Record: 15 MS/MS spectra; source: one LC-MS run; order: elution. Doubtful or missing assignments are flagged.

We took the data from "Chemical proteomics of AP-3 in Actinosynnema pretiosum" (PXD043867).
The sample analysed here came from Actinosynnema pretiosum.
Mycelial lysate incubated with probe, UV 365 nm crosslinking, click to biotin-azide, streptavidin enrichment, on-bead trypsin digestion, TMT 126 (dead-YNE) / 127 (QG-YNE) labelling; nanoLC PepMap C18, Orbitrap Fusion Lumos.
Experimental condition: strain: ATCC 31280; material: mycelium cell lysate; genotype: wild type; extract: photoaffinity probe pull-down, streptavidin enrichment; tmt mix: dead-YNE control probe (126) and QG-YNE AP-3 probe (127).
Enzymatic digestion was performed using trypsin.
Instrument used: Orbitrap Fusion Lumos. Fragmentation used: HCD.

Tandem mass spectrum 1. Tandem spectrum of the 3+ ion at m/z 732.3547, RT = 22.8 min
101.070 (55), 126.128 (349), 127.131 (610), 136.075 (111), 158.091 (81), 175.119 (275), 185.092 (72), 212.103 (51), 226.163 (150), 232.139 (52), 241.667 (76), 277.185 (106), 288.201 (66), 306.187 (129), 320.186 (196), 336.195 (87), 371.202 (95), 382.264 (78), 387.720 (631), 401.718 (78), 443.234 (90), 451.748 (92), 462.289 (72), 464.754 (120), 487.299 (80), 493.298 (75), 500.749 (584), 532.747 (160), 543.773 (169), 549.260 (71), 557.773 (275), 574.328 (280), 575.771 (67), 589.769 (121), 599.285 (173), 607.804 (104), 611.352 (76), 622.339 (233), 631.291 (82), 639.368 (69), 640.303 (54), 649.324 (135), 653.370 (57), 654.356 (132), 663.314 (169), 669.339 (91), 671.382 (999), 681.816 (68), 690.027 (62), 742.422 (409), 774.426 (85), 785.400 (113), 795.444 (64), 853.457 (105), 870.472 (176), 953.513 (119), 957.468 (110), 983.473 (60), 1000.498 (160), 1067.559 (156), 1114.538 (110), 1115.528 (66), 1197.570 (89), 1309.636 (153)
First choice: QKRQEYMDNMQAPSVGGVR selected as M+1 (prob. 90%)
Formula: C90H148N30O30S2
Labelled peaks: 101.070 -> a1 | 136.075 -> Y immonium | 158.091 -> y1-17 | 175.119 -> y1 | 336.195 -> y7^2+ | 371.202 -> y4-17 | 487.299 -> y5 | 574.328 -> y6 | 653.370 -> y7-18 | 654.356 -> y7-17 | 671.382 -> y7 | 742.422 -> y8 | 853.457 -> y9-17 | 870.472 -> y9

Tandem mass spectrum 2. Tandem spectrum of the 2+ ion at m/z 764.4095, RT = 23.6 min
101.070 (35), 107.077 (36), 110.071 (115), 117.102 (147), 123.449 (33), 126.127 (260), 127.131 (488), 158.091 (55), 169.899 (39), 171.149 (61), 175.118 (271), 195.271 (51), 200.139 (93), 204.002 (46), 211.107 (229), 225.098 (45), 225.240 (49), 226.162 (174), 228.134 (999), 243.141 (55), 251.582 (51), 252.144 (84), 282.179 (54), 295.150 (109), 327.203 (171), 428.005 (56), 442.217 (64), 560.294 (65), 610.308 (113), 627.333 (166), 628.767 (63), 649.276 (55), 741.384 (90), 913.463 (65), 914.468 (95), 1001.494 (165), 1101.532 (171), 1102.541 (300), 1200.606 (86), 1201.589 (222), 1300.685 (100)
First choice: VQVVTSTANPAFHR selected as M+1 (prob. 99%)
Formula: C67H107N21O20
Labelled peaks: 101.070 -> Q immonium | 110.071 -> H immonium | 158.091 -> y1-17 | 175.118 -> y1 | 200.139 -> a2 | 211.107 -> b2-17 | 228.134 -> b2 | 295.150 -> y2-17 | 327.203 -> b3 | 442.217 -> y3-17 | 610.308 -> y5-17 | 627.333 -> y5 | 741.384 -> y6 | 913.463 -> y8 | 914.468 -> y8 M+1 | 1101.532 -> y10 | 1102.541 -> y10 M+1 | 1200.606 -> y11

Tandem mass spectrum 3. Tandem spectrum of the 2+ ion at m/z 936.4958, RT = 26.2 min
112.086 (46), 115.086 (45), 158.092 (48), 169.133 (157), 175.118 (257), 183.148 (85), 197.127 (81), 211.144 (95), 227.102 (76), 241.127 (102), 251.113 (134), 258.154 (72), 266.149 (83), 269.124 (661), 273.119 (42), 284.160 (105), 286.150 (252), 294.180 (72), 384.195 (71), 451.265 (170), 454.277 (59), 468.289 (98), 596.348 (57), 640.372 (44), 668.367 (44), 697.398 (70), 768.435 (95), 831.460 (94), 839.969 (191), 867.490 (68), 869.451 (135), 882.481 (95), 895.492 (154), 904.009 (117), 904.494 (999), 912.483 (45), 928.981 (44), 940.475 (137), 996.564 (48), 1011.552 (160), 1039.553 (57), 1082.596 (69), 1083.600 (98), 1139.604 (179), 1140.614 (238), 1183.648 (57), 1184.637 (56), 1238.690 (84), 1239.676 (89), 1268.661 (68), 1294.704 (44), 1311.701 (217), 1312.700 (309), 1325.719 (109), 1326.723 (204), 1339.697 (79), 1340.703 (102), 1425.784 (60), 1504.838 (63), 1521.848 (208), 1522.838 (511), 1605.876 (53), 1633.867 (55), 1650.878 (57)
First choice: ERPVSVGSQVATGAPLM[Oxidation]R selected as M+1 (prob. 90%)
Formula: C78H135N25O26S
Labelled peaks: 112.086 -> R-17 immonium | 158.092 -> y1-17 | 175.118 -> y1 | 258.154 -> a2 | 269.124 -> b2-17 | 286.150 -> b2 | 468.289 -> y4-64 | 596.348 -> y6-64 | 640.372 -> a6 | 668.367 -> b6 | 697.398 -> y7-64 | 768.435 -> y8-64 | 912.483 -> a9 | 940.475 -> b9 | 1011.552 -> a10 | 1039.553 -> b10 | 1082.596 -> y11-64 | 1083.600 -> y11-64 M+1 | 1238.690 -> y13-64 | 1268.661 -> b13 | 1311.701 -> a14 | 1312.700 -> a14 M+1 | 1325.719 -> y14-64 | 1326.723 -> y14-64 M+1 | 1339.697 -> b14 | 1340.703 -> b14 M+1

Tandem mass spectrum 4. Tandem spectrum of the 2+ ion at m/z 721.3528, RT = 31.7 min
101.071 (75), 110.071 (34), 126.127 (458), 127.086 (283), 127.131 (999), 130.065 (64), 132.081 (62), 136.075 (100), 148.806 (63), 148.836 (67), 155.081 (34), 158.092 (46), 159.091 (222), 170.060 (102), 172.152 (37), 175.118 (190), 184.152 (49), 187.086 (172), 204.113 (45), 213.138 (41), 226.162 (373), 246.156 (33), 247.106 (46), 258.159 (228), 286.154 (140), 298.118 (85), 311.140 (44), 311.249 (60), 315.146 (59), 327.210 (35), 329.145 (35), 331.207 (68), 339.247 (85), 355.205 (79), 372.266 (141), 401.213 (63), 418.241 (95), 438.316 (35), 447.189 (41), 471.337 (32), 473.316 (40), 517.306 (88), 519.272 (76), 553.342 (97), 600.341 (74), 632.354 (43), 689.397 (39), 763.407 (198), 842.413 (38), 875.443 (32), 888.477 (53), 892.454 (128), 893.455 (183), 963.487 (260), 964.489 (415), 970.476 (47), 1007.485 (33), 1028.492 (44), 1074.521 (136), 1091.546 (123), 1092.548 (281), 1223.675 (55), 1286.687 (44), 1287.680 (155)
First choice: VWQAEYM[Oxidation]VSGVR selected as M+1 (prob. 65%); alternatively something else (prob. 35%)
Labelled peaks: 101.071 -> Q immonium | 136.075 -> Y immonium | 158.092 -> y1-17 | 159.091 -> W immonium | 175.118 -> y1 | 258.159 -> a2 | 286.154 -> b2 | 331.207 -> y3 | 401.213 -> y4-17 | 418.241 -> y4 | 517.306 -> y5 | 600.341 -> y6-64 | 763.407 -> y7-64 | 892.454 -> y8-64 | 893.455 -> y8-64 M+1 | 963.487 -> y9-64 | 964.489 -> y9-64 M+1 | 1091.546 -> y10-64 | 1092.548 -> y10-64 M+1

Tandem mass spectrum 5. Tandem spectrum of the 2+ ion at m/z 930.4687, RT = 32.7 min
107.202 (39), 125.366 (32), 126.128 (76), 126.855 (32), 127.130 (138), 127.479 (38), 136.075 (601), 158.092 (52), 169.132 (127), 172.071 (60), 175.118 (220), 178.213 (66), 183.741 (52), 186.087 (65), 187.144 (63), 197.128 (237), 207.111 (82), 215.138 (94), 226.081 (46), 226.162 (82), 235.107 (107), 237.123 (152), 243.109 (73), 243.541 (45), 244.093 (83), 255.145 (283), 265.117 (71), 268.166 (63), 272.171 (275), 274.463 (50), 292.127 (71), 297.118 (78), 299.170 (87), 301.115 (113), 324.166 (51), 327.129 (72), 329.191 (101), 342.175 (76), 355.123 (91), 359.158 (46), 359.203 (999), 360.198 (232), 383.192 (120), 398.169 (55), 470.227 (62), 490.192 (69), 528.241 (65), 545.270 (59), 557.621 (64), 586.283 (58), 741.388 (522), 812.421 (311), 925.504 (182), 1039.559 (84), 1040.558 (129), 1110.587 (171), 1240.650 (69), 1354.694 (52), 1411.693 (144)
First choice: LTYAGNEANLAPVADSPR selected as M+1 (prob. 90%); alternatively LTYAGN[Deamidated]EANLAPVADSPR (prob. 10%)
Formula: C80H127N23O28
Labelled peaks for the leading candidate: 136.075 -> Y immonium | 158.092 -> y1-17 | 172.071 -> internal-GN | 175.118 -> y1 | 186.087 -> internal-AN | 187.144 -> a2 | 197.128 -> b2-18 | 207.111 -> internal-YA-28 | 215.138 -> b2 | 226.081 -> internal-NE-18 | 235.107 -> internal-YA | 237.123 -> internal-TY-28 | 243.109 -> internal-AGN | 244.093 -> internal-NE | 255.145 -> y2-17 | 265.117 -> internal-TY | 268.166 -> internal-APV | 272.171 -> y2 | 292.127 -> internal-YAG | 299.170 -> internal-ANL | 301.115 -> internal-GNE | 342.175 -> y3-17 | 359.203 -> y3 | 383.192 -> internal-PVAD | 470.227 -> internal-PVADS | 528.241 -> y5-17 | 545.270 -> y5 | 741.388 -> y7 | 812.421 -> y8 | 925.504 -> y9 | 1039.559 -> y10 | 1040.558 -> y10 M+1 | 1110.587 -> y11

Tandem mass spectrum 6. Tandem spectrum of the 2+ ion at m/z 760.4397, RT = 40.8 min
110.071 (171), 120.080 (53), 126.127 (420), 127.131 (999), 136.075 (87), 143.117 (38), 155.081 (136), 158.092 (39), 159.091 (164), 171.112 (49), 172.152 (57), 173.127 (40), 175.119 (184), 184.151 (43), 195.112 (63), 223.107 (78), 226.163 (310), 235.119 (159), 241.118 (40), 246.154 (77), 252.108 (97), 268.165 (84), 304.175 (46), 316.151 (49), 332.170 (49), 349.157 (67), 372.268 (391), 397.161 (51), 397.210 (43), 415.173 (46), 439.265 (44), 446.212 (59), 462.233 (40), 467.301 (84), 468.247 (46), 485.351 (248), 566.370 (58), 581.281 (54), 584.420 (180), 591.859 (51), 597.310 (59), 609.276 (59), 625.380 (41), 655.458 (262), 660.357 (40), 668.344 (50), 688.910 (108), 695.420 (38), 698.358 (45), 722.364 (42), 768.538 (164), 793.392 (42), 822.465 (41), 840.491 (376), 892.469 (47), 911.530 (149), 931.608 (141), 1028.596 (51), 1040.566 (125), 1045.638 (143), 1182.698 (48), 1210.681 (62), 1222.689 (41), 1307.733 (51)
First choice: LVPGIEAPTVSPLAR (prob. 90%)
Formula: C69H118N18O20
Labelled peaks: 158.092 -> y1-17 | 175.119 -> y1 | 246.154 -> y2 | 439.265 -> y4-17 | 840.491 -> y8 | 911.530 -> y9 | 1040.566 -> y10 | 1210.681 -> y12 | 1307.733 -> y13

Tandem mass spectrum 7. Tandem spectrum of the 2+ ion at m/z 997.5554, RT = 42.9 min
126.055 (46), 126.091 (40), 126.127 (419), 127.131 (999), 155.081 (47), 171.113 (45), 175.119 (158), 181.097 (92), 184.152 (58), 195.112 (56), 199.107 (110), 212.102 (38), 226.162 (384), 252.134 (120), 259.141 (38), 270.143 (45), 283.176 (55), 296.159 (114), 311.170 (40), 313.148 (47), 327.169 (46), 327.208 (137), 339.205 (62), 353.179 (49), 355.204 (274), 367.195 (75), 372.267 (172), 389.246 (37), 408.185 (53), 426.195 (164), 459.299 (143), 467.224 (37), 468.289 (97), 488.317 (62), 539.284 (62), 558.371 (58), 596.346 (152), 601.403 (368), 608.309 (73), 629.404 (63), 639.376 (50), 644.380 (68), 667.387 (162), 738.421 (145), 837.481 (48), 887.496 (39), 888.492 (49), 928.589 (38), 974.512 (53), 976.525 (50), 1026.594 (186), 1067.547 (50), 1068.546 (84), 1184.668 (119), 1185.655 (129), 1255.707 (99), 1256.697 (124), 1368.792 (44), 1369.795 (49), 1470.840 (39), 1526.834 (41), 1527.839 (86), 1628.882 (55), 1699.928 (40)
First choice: PPTATGTLAGTPGGVDLVLTR (prob. 90%)
Formula: C87H148N24O29
Labelled peaks: 175.119 -> y1 | 195.112 -> b2 | 212.102 -> internal-PGG | 252.134 -> internal-PTA-18 | 259.141 -> y2-17 | 270.143 -> internal-PTA | 296.159 -> b3 | 311.170 -> internal-PGGV | 313.148 -> internal-GTPG | 339.205 -> a4 | 367.195 -> b4 | 389.246 -> y3 | 426.195 -> internal-PGGVD | 488.317 -> y4 | 539.284 -> internal-PGGVDL | 601.403 -> y5 | 608.309 -> b7-18 | 1026.594 -> y10 | 1184.668 -> y12 | 1255.707 -> y13 | 1368.792 -> y14 | 1369.795 -> y14 M+1 | 1526.834 -> y16

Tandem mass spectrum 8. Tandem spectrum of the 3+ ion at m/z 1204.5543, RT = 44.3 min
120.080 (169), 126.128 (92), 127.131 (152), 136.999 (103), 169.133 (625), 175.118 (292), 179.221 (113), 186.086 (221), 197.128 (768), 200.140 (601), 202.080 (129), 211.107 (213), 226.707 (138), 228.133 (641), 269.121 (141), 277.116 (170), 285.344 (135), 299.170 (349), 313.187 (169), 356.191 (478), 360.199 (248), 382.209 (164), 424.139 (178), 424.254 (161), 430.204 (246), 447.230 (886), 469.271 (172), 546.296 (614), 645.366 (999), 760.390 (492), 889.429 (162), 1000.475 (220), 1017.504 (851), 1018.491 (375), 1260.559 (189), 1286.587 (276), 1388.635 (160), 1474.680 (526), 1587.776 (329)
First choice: NLAGIADANSTEFEEGGSPVISTM[Oxidation]ADQEDVVSGQR selected as M+1 (prob. 85%); alternatively something else (prob. 15%)
Formula: C148H236N42O61S
Labelled peaks: 120.080 -> F immonium | 169.133 -> internal-PV-28 | 175.118 -> y1 | 186.086 -> internal-AN | 197.128 -> internal-PV | 200.140 -> a2 | 202.080 -> internal-NS | 211.107 -> b2-17 | 228.133 -> b2 | 277.116 -> internal-EF | 299.170 -> b3 | 313.187 -> internal-AGIA | 356.191 -> b4 | 360.199 -> y3 | 430.204 -> y4-17 | 447.230 -> y4 | 469.271 -> b5 | 546.296 -> y5 | 645.366 -> y6 | 760.390 -> y7 | 889.429 -> y8 | 1000.475 -> y9-17 | 1017.504 -> y9 | 1286.587 -> b13-18 | 1474.680 -> y14-64

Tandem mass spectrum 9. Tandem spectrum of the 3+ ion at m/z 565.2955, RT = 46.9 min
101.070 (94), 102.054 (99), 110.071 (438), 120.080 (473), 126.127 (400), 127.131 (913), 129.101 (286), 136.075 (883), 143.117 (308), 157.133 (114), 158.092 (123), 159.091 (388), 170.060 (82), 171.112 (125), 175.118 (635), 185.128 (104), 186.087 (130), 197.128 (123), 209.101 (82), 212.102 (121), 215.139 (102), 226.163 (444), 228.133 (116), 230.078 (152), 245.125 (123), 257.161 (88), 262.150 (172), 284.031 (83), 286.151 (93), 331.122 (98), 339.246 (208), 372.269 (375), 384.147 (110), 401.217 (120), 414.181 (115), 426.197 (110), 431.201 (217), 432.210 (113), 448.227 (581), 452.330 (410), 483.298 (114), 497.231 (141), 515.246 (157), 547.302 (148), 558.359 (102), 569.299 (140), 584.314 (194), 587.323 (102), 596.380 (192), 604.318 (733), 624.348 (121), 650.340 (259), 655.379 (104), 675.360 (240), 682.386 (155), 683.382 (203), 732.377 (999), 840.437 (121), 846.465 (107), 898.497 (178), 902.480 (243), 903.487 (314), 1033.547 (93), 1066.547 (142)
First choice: IANDTLYGLGAGVWSR selected as M+1 (prob. 99%)
Formula: C76H117N21O23
Labelled peaks: 136.075 -> Y immonium | 157.133 -> a2 | 158.092 -> y1-17 | 159.091 -> W immonium | 175.118 -> y1 | 185.128 -> b2 | 186.087 -> internal-GAG | 228.133 -> internal-GLG | 245.125 -> y2-17 | 262.150 -> y2 | 331.122 -> internal-NDT | 431.201 -> y3-17 | 448.227 -> y3 | 497.231 -> b5-18 | 515.246 -> b5 | 547.302 -> y4 | 604.318 -> y5 | 675.360 -> y6 | 732.377 -> y7 | 902.480 -> y9 | 903.487 -> y9 M+1

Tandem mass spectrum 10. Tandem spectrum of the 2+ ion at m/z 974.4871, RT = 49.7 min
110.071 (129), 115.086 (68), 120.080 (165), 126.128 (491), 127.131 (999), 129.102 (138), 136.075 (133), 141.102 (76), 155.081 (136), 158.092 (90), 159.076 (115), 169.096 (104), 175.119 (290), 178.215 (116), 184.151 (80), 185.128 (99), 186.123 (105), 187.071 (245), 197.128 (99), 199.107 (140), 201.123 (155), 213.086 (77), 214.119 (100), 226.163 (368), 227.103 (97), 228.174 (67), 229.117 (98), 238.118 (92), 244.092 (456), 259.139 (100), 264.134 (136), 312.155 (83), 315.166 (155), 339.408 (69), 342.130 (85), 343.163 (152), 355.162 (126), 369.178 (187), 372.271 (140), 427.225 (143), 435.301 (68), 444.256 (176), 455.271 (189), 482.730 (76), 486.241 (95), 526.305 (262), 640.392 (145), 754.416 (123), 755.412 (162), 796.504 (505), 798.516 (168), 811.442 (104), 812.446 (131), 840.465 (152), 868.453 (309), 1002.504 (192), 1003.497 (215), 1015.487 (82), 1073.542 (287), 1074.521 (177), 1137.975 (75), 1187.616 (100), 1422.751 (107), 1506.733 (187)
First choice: DAGVVGFDIAGPEAGFPATR selected as M+1 (prob. 85%); alternatively something else (prob. 15%)
Formula: C87H131N23O28
Labelled peaks: 120.080 -> F immonium | 158.092 -> y1-17 | 159.076 -> a2 | 175.119 -> y1 | 187.071 -> b2 | 244.092 -> b3 | 259.139 -> y2-17 | 315.166 -> a4 | 343.163 -> b4 | 355.162 -> internal-AGPE | 427.225 -> y4-17 | 444.256 -> y4 | 1002.504 -> b11 | 1073.542 -> y11

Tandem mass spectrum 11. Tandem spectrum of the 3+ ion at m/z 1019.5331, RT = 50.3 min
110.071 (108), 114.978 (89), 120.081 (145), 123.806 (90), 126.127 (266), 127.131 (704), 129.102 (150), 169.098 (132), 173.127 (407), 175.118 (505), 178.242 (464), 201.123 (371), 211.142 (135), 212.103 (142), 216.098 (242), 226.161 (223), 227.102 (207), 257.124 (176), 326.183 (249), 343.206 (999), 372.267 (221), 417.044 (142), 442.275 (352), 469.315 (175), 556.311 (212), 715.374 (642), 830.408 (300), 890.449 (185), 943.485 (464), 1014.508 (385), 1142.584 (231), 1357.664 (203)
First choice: TVAANVFTNPEIATVGISQQAIDSGEVPAR selected as M+1 (prob. 90%)
Formula: C132H215N37O46
Labelled peaks: 120.081 -> F immonium | 169.098 -> internal-PA | 173.127 -> a2 | 175.118 -> y1 | 201.123 -> b2 | 212.103 -> internal-NP | 216.098 -> internal-TN | 227.102 -> internal-PE | 257.124 -> internal-QQ | 326.183 -> y3-17 | 343.206 -> y3 | 442.275 -> y4 | 556.311 -> b6 | 715.374 -> y7 | 830.408 -> y8 | 943.485 -> y9 | 1014.508 -> y10 | 1142.584 -> y11 | 1357.664 -> y13

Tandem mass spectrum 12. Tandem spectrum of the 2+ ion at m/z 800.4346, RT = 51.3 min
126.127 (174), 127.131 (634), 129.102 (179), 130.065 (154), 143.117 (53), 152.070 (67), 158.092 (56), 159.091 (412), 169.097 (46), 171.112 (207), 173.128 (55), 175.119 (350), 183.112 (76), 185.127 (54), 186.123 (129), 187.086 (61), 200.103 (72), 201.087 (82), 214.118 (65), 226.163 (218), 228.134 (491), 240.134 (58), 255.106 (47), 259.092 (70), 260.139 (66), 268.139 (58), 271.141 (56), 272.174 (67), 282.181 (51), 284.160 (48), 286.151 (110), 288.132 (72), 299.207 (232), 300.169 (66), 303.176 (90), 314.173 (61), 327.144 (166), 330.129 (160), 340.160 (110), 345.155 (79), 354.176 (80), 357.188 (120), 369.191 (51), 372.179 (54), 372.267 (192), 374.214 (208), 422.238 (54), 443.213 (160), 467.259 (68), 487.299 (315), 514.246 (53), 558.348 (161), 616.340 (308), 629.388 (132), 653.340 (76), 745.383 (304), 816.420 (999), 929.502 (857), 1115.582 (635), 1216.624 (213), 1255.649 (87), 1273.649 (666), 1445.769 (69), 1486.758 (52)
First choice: LGGVGTWLAEEIAQR (prob. 90%)
Formula: C71H114N20O22
Labelled peaks: 143.117 -> a2 | 158.092 -> y1-17 | 159.091 -> W immonium | 171.112 -> b2 | 175.119 -> y1 | 185.127 -> internal-LA | 200.103 -> internal-AQ | 201.087 -> internal-AE | 214.118 -> internal-GGV | 228.134 -> b3 | 259.092 -> internal-EE | 260.139 -> internal-TW-28 | 271.141 -> internal-GGVG | 272.174 -> internal-WL-28 | 286.151 -> y2-17 | 288.132 -> internal-TW | 300.169 -> internal-WL | 303.176 -> y2 | 314.173 -> internal-LAE | 327.144 -> internal-GTW-18 | 330.129 -> internal-AEE | 345.155 -> internal-GTW | 357.188 -> y3-17 | 372.179 -> internal-EEI | 374.214 -> y3 | 443.213 -> internal-LAEE | 467.259 -> b6-18 | 487.299 -> y4 | 616.340 -> y5 | 653.340 -> b7-18 | 745.383 -> y6 | 816.420 -> y7 | 929.502 -> y8 | 1115.582 -> y9 | 1216.624 -> y10 | 1255.649 -> y11-18 | 1273.649 -> y11 | 1486.758 -> y14

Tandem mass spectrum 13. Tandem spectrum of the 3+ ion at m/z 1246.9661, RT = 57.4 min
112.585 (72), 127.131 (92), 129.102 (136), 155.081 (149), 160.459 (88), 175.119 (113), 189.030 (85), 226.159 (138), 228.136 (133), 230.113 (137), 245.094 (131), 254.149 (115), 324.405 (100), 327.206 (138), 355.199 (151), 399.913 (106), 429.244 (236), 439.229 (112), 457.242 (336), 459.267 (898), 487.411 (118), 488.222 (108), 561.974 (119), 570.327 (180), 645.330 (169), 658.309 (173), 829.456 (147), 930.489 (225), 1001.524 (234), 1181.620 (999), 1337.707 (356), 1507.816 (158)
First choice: TGAAGVIVGYGYTPGVTTSDSVLGIGVPM[Oxidation]ATAIADAAAAR selected as M+1 (prob. 55%); alternatively something else (prob. 45%)
Labelled peaks: 175.119 -> y1 | 228.136 -> internal-AGV | 230.113 -> b3 | 254.149 -> internal-PGV | 355.199 -> internal-TPGV | 429.244 -> a6 | 439.229 -> b6-18 | 457.242 -> b6 | 459.267 -> y5 | 570.327 -> b7 | 645.330 -> y7 | 829.456 -> y9 | 930.489 -> y10 | 1001.524 -> y11 | 1181.620 -> y13-64 | 1337.707 -> y15-64 | 1507.816 -> y17-64

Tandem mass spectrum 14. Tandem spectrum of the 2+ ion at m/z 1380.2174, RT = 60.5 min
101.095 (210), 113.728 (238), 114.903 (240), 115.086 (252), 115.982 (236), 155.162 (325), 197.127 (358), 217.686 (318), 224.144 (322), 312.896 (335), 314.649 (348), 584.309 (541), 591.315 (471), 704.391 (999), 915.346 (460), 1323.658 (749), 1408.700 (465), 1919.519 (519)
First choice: AELGGRPVEGELDLLTAFADLSELSR selected as M+1 (prob. 60%); alternatively something else (prob. 40%)
Labelled peaks: 584.309 -> b6 | 591.315 -> y5 | 704.391 -> y6 | 1323.658 -> b13

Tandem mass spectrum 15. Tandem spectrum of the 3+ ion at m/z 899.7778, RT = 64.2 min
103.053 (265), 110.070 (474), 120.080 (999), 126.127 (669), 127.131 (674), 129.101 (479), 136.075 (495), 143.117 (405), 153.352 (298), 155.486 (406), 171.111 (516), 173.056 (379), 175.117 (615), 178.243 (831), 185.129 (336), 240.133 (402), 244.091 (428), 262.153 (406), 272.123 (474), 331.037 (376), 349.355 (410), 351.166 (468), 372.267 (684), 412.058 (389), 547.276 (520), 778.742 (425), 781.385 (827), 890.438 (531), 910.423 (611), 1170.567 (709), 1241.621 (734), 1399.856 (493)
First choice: VAEAAEPAAAAFDGLAAFLESFAETAR selected as M+1 (prob. 90%)
Formula: C121H182N30O40
Labelled peaks: 120.080 -> F immonium | 143.117 -> a2 | 171.111 -> b2 | 175.117 -> y1 | 240.133 -> internal-PAA | 272.123 -> internal-AEA | 547.276 -> y5 | 781.385 -> y7 | 910.423 -> y8 | 1170.567 -> y10 | 1241.621 -> y11